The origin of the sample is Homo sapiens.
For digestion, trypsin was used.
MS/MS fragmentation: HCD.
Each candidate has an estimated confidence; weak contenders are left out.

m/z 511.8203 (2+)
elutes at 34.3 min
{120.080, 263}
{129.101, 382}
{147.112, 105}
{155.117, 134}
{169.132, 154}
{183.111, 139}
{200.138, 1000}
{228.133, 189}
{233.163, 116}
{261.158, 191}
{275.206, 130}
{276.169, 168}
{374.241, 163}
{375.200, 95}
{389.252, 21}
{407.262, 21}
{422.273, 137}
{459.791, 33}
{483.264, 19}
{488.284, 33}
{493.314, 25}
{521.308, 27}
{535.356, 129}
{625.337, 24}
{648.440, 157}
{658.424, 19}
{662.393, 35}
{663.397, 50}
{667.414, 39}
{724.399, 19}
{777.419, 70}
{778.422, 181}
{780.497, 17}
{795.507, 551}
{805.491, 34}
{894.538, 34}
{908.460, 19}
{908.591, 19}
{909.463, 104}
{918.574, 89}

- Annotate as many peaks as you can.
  {"147.112": "y1 +K", "275.206": "y2 +K", "422.273": "y3 +F", "535.356": "y4 +L", "648.440": "y5 +L", "795.507": "y6 +F", "908.591": "y7 +I", "228.133": "b2 +NI", "375.200": "b3 +F", "488.284": "b4 +L", "129.101": "y1-H2O", "200.138": "a2", "233.163": "int. IF-CO", "261.158": "int. IF", "276.169": "int. FK", "374.241": "int. IFL", "389.252": "int. LFK", "521.308": "int. FLLF", "120.080": "F immonium"}

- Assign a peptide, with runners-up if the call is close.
  NIFLLFKK
Probability: 99%

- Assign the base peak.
  The identity of the m/z 200.138 peak is a2: the first 2 residues (NI), charge 1+, minus CO.

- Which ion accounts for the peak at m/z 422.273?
  That's y3 at m/z 422.273, in other words the last 3 residues (FKK), charge 1+.

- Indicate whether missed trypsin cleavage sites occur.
  Yes: after K7 (1 in all).